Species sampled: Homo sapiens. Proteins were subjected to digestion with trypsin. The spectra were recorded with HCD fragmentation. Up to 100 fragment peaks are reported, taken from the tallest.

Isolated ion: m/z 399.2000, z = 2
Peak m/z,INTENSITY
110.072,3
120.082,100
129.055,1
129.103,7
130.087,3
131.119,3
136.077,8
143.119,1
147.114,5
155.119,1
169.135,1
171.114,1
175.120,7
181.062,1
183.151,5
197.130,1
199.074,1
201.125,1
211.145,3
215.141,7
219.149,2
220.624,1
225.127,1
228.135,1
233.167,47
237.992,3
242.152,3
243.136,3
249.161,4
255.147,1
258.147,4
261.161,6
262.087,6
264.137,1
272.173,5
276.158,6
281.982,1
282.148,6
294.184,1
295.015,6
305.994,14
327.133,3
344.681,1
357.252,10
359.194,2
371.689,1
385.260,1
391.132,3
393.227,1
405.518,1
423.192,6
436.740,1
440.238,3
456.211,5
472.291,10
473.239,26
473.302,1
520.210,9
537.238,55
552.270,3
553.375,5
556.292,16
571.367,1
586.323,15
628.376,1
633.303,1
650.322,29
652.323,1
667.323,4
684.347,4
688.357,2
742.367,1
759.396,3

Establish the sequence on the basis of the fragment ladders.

Precursor (2+) at m/z 399.2000: neutral mass 796.385 Da.

y ions read from the C-terminal end; the starting point is water plus a proton (19.018):
y1 147.114: +128.096 = K
y2 276.158: +129.044 = E
y3 423.192: +147.034 = M(+15.99)
y4 537.238: +114.046 = N
y5 650.322: +113.084 = L/I
From the final y ion to the full peptide (MH+): 147.07 = F

The match is the peptide FLNM(+15.99)EK. Its calculated mass is 796.379 Da. The ladders do not distinguish L from I.

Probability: 0.99
Fragment assignments:
m/z 120.082: immonium F
m/z 129.103: y1-H2O
m/z 130.087: y1-NH3
m/z 147.114: y1
m/z 228.135: int LN
m/z 233.167: a2
m/z 258.147: y2-H2O
m/z 261.161: b2
m/z 262.087: int NM(+15.99)
m/z 276.158: y2
m/z 359.194: y3-CH4SO
m/z 391.132: int NM(+15.99)E
m/z 423.192: y3
m/z 473.239: y4-CH4SO
m/z 520.210: y4-NH3
m/z 537.238: y4
m/z 586.323: y5-CH4SO
m/z 650.322: y5